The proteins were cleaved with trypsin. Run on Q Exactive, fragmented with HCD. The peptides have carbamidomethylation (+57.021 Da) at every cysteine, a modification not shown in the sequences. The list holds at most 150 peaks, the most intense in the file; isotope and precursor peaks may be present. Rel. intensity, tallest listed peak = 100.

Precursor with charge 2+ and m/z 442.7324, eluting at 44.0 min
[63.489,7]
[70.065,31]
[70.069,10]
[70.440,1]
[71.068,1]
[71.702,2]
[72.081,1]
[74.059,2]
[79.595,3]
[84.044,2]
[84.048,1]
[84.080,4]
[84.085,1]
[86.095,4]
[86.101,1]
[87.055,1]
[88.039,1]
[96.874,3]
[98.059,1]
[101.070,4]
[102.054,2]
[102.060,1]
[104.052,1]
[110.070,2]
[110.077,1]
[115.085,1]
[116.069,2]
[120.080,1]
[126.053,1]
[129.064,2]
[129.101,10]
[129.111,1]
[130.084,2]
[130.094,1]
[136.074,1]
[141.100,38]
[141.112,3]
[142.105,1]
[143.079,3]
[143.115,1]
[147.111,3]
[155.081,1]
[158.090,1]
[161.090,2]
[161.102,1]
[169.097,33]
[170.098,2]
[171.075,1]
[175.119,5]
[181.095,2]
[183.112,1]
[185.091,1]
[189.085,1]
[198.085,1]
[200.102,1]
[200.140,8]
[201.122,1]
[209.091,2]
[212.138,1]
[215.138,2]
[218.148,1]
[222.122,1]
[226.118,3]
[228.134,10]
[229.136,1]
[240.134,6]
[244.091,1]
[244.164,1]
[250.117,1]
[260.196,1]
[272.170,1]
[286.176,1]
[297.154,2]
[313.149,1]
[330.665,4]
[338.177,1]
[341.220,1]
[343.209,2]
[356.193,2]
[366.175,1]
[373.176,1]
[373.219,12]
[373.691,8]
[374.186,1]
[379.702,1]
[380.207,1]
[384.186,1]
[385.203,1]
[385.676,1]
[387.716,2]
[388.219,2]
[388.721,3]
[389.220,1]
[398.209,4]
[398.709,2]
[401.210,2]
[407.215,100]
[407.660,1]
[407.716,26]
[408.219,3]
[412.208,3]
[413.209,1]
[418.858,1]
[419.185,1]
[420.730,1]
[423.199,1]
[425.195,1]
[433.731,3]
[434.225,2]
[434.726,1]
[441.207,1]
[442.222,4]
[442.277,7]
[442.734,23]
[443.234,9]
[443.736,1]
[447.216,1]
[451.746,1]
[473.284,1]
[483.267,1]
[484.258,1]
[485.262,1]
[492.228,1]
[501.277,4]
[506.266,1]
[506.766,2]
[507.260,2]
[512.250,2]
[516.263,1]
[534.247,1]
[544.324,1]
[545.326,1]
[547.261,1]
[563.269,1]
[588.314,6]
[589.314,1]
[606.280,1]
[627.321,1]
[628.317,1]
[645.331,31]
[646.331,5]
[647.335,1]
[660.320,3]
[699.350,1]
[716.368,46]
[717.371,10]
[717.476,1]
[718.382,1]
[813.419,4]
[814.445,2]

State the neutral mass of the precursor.
A neutral mass of 883.450 Da follows from (m/z − 1.00728) × 2.

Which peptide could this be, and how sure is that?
{"APAGSQPTR": "confident, 99%"}

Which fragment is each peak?
| m/z | ion |
|---|---|
| 70.065 | immonium P |
| 71.068 | immonium P M+1 |
| 74.059 | immonium T |
| 84.044 | immonium Q-NH3 |
| 101.070 | immonium Q |
| 129.064 | int. AG |
| 141.100 | a2+ |
| 142.105 | a2+ M+1 |
| 158.090 | y1-NH3+ |
| 169.097 | b2+ |
| 175.119 | y1+ |
| 212.138 | a3+ |
| 222.122 | b3-H2O+ |
| 226.118 | int. QP |
| 240.134 | b3+ |
| 297.154 | b4+ |
| 313.149 | int. SQP |
| 356.193 | y3-NH3+ |
| 366.175 | b5-H2O+ |
| 373.219 | y3+ |
| 384.186 | b5+ |
| 398.209 | y8-H2O++ |
| 398.709 | y8-H2O++ M+1 |
| 407.215 | y8++ |
| 407.716 | y8++ M+1 |
| 408.219 | y8++ M+2 |
| 433.731 | p-H2O++ |
| 441.207 | int. PAGSQ |
| 442.734 | p++ |
| 443.234 | p++ M+1 |
| 443.736 | p++ M+2 |
| 483.267 | y4-H2O+ |
| 501.277 | y4+ |
| 512.250 | b6+ |
| 588.314 | y5+ |
| 589.314 | y5+ M+1 |
| 627.321 | y6-H2O+ |
| 645.331 | y6+ |
| 646.331 | y6+ M+1 |
| 647.335 | y6+ M+2 |
| 716.368 | y7+ |
| 717.371 | y7+ M+1 |
| 813.419 | y8+ |

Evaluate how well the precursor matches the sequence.
The error is -1.1 ppm, given a calculated m/z of 442.7329.